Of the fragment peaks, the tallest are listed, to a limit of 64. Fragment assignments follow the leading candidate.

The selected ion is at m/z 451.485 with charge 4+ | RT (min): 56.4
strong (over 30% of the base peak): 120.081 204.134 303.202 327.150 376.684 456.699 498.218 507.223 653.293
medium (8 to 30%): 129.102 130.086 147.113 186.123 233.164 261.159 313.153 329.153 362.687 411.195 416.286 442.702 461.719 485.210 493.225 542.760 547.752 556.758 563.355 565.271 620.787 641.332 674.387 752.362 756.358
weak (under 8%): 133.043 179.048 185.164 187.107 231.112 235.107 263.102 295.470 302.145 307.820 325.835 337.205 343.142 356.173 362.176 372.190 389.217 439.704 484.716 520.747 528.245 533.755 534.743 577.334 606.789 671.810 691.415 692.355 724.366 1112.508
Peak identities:
ion	m/z
y1	147.113
y2	204.134
y3	303.202
y4	416.286
y5	563.355
y6	691.415
b6	653.293
b6++	327.150
b7	752.362
b7++	376.684
b8++	456.699
b9++	507.223
b10	1112.508
b10++	556.758
b11++	620.787
y1-H2O	129.102
y1-NH3	130.086
y2-H2O	186.123
y2-NH3	187.107
y6-NH3	674.387
b10-H2O++	547.752
a7	724.366
internal FL-CO	233.164
internal FL	261.159
internal QFL	389.217
imm F	120.081
imm C(cam)	133.043
Rank 1: AC[+57.0215]RAGHVC[+57.0215]TVQFLVGK (confidence 0.99)
Modified residues: carbamidomethylation on C2 and carbamidomethylation on C8; Molecular formula: C77H127N25O21S2; Monoisotopic mass: 1801.9080 Da; Explained intensity: 67%; Cleavages seen: 10 of 15; Neutral mass: 1801.911 Da; Residues the ladder does not order: A1-H6

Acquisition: Sample species: Trichoplusia ni. Conditions of this sample: strain: High Five cells; material: purified recombinant human UBR4/KCMF1/CALM1 complex with copurified insect proteins; extract: HisTrap affinity and size-exclusion purification. Proteins were proteolysed with trypsin. Setup: Orbitrap Exploris 480, HCD.